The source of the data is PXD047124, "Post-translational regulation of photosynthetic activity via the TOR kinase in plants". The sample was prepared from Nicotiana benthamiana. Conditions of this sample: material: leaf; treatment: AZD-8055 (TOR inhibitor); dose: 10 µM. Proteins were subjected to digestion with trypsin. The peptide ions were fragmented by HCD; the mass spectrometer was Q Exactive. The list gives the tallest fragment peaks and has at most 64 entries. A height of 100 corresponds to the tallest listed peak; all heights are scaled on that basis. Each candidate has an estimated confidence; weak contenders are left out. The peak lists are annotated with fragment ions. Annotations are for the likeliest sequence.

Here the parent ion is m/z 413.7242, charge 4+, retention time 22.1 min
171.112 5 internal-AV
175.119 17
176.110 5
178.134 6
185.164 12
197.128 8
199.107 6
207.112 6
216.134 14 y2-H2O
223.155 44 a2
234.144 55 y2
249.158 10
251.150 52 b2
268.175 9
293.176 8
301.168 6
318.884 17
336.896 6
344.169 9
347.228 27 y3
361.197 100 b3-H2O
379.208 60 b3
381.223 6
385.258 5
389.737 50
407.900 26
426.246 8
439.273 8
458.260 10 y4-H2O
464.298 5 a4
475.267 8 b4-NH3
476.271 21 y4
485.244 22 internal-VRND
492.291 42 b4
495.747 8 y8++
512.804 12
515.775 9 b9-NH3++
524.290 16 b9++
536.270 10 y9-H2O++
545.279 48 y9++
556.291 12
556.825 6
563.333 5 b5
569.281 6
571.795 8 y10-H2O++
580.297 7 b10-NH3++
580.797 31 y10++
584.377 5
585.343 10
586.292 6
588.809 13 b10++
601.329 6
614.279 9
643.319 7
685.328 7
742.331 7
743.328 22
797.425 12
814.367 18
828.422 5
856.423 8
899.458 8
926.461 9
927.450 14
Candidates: {"HIQLAVRNDEELSK": "99%"}
Modifications: none
Error: -0.7 ppm
Bond coverage: 9 of 13
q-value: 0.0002
Order taken from the database: H1-I2, R7-D9, S13-K14